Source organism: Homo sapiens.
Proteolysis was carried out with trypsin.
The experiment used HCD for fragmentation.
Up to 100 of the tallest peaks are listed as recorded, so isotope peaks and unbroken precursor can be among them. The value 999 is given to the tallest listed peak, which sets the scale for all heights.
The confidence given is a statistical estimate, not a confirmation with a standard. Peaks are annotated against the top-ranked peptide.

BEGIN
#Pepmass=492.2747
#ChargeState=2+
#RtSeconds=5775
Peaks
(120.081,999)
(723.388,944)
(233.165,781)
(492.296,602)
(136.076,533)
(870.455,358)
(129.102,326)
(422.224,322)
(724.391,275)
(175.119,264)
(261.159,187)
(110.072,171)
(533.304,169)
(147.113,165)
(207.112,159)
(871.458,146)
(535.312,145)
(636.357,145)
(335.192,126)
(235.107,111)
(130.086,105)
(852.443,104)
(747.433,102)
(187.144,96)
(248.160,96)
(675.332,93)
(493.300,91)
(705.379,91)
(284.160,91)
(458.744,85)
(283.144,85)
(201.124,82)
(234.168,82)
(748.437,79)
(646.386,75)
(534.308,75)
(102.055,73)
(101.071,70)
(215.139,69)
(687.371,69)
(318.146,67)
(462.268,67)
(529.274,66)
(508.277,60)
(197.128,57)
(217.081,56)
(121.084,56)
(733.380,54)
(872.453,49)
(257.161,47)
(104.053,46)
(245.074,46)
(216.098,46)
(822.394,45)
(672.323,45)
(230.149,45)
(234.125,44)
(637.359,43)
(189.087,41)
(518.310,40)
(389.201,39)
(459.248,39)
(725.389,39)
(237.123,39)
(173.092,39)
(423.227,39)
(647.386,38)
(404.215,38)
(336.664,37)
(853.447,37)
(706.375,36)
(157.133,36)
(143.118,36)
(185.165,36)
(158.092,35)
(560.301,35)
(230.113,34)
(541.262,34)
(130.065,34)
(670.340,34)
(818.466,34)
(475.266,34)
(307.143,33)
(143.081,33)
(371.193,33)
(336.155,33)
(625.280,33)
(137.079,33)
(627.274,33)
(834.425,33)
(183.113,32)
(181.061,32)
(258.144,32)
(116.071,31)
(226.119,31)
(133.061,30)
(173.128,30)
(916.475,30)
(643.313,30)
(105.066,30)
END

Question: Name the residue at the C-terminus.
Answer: Lysine, symbol K.

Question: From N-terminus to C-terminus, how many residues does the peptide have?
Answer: 9 residues.

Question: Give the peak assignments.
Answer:
- 147.11: y1
- 248.16: y2
- 335.19: y3
- 422.22: y4
- 535.31: y5
- 636.36: y6
- 723.39: y7
- 870.46: y8
- 261.16: b2
- 129.10: y1-H2O
- 130.09: y1-NH3
- 230.15: y2-H2O
- 404.22: y4-H2O
- 705.38: y7-H2O
- 852.44: y8-H2O
- 233.17: a2
- 173.13: int. IS-CO
- 183.11: int. IS-H2O
- 187.14: int. TI-CO
- 189.09: int. ST
- 197.13: int. TI-H2O
- 201.12: int. IS
- 207.11: int. FS-CO
- 215.14: int. TI
- 235.11: int. FS
- 318.15: int. FST-H2O
- 336.16: int. FST
- 389.20: int. STIS
- 120.08: imm(F)
- 121.08: imm(F) 13C
- 234.17: a2 13C
- 423.23: y4 13C
- 637.36: y6 13C
- 724.39: y7 13C
- 725.39: y7 13C2
- 853.45: y8-H2O 13C
- 871.46: y8 13C

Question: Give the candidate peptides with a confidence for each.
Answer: IFSTISSTK
Confidence: firm

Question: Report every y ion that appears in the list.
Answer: y1, y2, y3, y4, y5, y6, y7 and y8.

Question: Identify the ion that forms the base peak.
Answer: Peak at m/z 120.081, assigned imm(F): the immonium ion of phenylalanine.

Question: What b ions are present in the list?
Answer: b2.